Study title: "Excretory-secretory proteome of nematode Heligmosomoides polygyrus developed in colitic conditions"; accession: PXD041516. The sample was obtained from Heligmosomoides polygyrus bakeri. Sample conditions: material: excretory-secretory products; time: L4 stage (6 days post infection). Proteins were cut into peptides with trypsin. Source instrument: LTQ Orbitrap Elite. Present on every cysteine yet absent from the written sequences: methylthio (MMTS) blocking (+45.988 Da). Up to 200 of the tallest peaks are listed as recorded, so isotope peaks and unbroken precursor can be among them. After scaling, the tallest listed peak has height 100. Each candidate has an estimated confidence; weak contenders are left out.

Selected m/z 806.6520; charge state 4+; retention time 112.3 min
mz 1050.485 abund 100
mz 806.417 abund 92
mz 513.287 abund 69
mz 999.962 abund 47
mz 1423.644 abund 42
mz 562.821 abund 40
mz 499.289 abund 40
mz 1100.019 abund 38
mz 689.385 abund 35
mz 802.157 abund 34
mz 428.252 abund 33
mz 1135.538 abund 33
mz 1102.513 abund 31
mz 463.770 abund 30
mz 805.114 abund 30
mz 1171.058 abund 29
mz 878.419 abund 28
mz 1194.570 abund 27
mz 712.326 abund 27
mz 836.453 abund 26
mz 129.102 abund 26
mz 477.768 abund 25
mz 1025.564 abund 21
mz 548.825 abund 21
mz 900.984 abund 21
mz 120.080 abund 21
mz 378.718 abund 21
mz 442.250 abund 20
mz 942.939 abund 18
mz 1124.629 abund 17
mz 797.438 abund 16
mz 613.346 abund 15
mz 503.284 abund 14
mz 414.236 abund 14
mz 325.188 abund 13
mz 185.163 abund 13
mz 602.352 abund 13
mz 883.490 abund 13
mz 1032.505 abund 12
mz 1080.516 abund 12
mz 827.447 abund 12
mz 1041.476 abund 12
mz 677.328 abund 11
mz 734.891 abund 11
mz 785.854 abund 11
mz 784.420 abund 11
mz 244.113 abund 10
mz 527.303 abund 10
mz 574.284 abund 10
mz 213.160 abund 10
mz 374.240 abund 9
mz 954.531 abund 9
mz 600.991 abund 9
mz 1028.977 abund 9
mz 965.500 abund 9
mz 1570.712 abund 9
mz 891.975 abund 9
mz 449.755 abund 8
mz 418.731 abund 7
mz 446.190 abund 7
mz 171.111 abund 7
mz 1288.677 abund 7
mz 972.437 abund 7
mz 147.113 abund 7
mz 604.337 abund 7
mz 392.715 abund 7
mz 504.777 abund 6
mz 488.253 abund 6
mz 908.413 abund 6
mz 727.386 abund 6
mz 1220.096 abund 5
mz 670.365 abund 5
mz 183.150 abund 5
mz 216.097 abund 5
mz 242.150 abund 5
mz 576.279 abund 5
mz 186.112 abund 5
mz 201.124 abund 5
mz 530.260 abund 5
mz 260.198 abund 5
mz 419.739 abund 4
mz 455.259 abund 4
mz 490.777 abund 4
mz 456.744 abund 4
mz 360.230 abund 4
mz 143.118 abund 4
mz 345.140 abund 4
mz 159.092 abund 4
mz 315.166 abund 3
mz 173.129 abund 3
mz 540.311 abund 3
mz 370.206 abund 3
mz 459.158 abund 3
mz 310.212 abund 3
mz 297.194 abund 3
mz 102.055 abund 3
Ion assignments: 147.113 = y1 +K; 260.198 = y2 +L; 374.240 = y3 +N; 503.284 = y4 +E; 602.352 = y5 +V; 689.385 = y6 +S; 836.453 = y7 +F; 418.731 = y7^2; 965.500 = y8 +E; 1080.516 = y9 +D; 1423.644 = y12 +PMD; 712.326 = y12^2; 1570.712 = y13 +F; 785.854 = y13^2; 878.419 = y15^2 +GK; 942.939 = y16^2 +E; 999.962 = y17^2 +N; 1050.485 = y18^2 +T; 1100.019 = y19^2 +V; 1135.538 = y20^2 +A; 1171.058 = y21^2 +A; 1032.505 = y28^3; 446.190 = b4; 574.284 = b5 +K; 784.420 = b7 +PI; 392.715 = b7^2; 883.490 = b8 +V; 442.250 = b8^2; 954.531 = b9 +A; 477.768 = b9^2; 1025.564 = b10 +A; 513.287 = b10^2; 1124.629 = b11 +V; 562.821 = b11^2; 613.346 = b12^2 +T; 670.365 = b13^2 +N; 734.891 = b14^2 +E; 827.447 = b16^2 +GK; 900.984 = b17^2 +F; 600.991 = b17^3; 1194.570 = b22^2; 129.102 = y1-18; 1041.476 = y18-18^2; 504.777 = b10-17^2; 604.337 = b12-18^2; 891.975 = b17-18^2; 802.157 = p-18^4; 173.129 = VT-28 internal; 201.124 = VT internal; 213.160 = IV internal; 216.097 = TN internal; 242.150 = VAA internal; 310.212 = PIV internal; 315.166 = VTN internal; 345.140 = TNE internal; 459.158 = PMDD internal; 102.055 = immonium E; 120.080 = immonium F
Assignment: KDSDKPIVAAVTNEGKFPMDDEFSVENLK, almost certain, 99%
Matched intensity: 67% | Bonds covered: 22 of 28 | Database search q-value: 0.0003 | Protein: protein disulfide-isomerase (HPBE_LOCUS18372, A0A183G8Y5) | Residues: 264-292 | Stretches of unproven order: D2-D4, P6-I7, G15-K16, P18-D20